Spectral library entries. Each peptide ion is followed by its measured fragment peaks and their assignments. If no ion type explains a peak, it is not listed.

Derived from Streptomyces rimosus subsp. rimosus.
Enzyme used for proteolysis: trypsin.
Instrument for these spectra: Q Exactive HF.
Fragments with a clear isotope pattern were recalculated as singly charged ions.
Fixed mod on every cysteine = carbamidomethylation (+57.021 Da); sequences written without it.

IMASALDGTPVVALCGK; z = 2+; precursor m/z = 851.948
129.103; 0.24 [y1-18]
217.137; 0.59 [a2]
245.132; 0.52 [b2]
254.149; 0.17 [internal-SAL-18]
272.159; 0.18 [internal-SAL]
316.170; 0.22 [b3]
343.198; 0.18 [internal-ASAL]
361.155; 0.14 [internal-MASA]
364.165; 0.43 [y3]
367.234; 0.17 [internal-PVVA]
385.192; 0.19 [b4-18]
474.240; 0.21 [b5]
477.249; 0.33 [y4]
548.289; 0.50 [y5]
647.356; 0.30 [y6]
843.478; 1.00 [y8]
1001.548; 0.49 [y10]
1098.558; 0.14 [y11-18]
1116.573; 0.60 [y11]
1229.659; 0.41 [y12]
1300.696; 0.16 [y13]
1387.726; 0.17 [y14]
1458.760; 0.19 [y15]
Probability: 0.99

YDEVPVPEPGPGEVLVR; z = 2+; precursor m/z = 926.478
136.076; 0.12 [Imm-Y]
169.134; 0.09 [internal-VP-28]
175.120; 0.11 [y1]
197.129; 0.10 [internal-VP]
199.108; 0.05 [internal-PE-28]
227.103; 0.11 [internal-PE]
245.077; 0.05 [internal-DE]
251.103; 0.06 [a2]
279.099; 0.27 [b2]
344.147; 0.07 [internal-DEV]
380.148; 0.03 [a3]
408.141; 0.43 [b3]
479.217; 0.06 [a4]
507.209; 0.08 [b4]
604.269; 0.06 [b5]
769.465; 0.06 [y7]
923.535; 0.82 [y9]
1149.631; 1.00 [y11]
1248.690; 0.03 [y12]
1345.754; 0.87 [y13]
Probability: 0.99